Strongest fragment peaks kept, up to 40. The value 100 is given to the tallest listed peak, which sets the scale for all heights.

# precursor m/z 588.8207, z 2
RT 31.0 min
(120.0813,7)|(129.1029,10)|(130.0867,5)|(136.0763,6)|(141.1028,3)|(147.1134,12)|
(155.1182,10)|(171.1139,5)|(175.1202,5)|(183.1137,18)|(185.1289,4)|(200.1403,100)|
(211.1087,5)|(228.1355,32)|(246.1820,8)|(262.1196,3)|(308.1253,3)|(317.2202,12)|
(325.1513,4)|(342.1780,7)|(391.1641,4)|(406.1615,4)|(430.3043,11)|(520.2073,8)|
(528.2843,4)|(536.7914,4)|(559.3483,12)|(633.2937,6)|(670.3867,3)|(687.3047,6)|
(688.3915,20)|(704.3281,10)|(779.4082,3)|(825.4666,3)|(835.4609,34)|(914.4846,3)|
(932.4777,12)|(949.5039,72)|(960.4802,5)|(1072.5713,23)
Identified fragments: 147.1134 [y1 +K], 246.1820 [y2 +V], 317.2202 [y3 +A], 430.3043 [y4 +L], 559.3483 [y5 +E], 688.3915 [y6 +E], 835.4609 [y7 +F], 949.5039 [y8 +N], 228.1355 [b2 +NL], 342.1780 [b3 +N], 129.1029 [y1-H2O], 130.0867 [y1-NH3], 670.3867 [y6-H2O], 932.4777 [y8-NH3], 211.1087 [b2-NH3], 325.1513 [b3-NH3], 200.1403 [a2], 171.1139 [AV internal], 185.1289 [LA internal], 262.1196 [NF internal], 391.1641 [NFE internal], 406.1615 [FEE internal], 520.2073 [NFEE internal], 120.0813 [F immonium]
Best match: NLNFEELAVK (prob. 0.99)
Formula: C53H85N13O17 | Mass error: +7.0 ppm | Matched intensity: 78% | Cleavages seen: 8 of 9 | Protein: Transketolase, N terminal half (MMP1115, Q6LY76) | Protein positions: 6-15 | Neutral mass: 1175.627 Da

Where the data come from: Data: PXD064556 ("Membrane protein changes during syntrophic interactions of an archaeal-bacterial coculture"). The study covers Nitratidesulfovibrio vulgaris str. Hildenborough and Methanococcus maripaludis S2. The sample: material: whole cells; medium: CCMA medium, anaerobic, 37 °C; time: stationary phase. Peptides were generated by digestion with trypsin. Fragment spectra were generated by HCD and measured on Orbitrap Exploris 480.